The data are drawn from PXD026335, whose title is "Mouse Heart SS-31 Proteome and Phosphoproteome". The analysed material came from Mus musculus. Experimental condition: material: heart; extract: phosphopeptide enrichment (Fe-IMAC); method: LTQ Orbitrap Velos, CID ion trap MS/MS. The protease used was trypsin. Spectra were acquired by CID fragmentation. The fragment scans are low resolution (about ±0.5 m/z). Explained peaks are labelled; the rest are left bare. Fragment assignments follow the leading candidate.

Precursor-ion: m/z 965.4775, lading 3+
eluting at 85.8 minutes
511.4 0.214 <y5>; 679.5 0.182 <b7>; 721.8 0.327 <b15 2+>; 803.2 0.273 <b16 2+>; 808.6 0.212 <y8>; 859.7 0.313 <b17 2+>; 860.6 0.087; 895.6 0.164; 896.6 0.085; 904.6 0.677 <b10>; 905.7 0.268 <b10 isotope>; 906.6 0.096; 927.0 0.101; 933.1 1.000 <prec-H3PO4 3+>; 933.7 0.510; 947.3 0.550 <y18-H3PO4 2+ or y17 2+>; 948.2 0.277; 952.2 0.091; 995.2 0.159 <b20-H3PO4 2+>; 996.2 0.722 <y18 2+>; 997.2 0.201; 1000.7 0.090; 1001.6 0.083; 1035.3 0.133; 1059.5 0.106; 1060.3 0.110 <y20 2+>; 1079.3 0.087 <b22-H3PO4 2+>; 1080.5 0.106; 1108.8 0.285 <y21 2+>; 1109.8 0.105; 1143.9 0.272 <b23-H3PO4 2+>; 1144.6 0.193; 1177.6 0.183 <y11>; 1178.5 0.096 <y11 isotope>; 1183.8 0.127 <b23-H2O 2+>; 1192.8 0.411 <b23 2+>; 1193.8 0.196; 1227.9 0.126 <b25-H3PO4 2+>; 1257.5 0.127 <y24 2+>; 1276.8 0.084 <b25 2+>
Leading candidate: GPARPSLPGAPPDEVYLSDS[+79.9663]PAEPAPVK
ID confidence: tentative
Competing matches: GPARPSLPGAPPDEVYLS[+79.9663]DSPAEPAPVK - tentative
Too few site-determining ions to place the modification firmly.
Source protein: Synaptopodin 2-like protein (Synpo2l, Q8BWB1)
Protein's organism: Mus musculus